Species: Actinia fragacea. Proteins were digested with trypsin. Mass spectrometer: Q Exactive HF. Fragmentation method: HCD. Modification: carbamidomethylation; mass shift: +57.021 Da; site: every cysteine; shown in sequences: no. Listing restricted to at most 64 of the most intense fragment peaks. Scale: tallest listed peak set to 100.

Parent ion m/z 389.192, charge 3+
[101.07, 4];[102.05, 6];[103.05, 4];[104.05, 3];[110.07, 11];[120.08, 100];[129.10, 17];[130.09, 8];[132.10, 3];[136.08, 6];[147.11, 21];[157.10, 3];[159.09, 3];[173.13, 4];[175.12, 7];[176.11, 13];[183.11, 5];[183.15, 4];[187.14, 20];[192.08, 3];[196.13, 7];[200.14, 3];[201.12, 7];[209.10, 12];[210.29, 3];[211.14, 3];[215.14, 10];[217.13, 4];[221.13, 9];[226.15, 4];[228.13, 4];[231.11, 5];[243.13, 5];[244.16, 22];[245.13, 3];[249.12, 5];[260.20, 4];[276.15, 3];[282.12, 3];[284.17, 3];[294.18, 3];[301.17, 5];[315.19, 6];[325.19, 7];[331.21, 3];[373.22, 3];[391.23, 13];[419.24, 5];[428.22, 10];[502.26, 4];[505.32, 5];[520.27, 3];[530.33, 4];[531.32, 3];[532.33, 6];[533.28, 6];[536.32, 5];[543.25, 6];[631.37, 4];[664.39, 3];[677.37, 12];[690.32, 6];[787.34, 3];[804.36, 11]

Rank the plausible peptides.
FTLNFDSGHK
Confidence: very strong

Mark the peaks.
110.07 is immonium H; 120.08 is immonium F; 129.10 is y(1)-H2O; 130.09 is y(1)-NH3; 147.11 is y(1); 187.14 is internal-TL-CO; 200.14 is internal-LN-CO; 215.14 is internal-TL; 221.13 is a(2); 228.13 is internal-LN; 231.11 is b(2)-H2O; 249.12 is b(2); 282.12 is internal-SGH; 284.17 is y(2); 428.22 is y(4); 543.25 is y(5); 690.32 is y(6); 787.34 is y(7)-NH3; 804.36 is y(7)

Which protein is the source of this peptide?
Uncharacterized protein LOC116290231 (LOC116290231, A0A6P8HK77, Actinia tenebrosa), residues 39 to 48.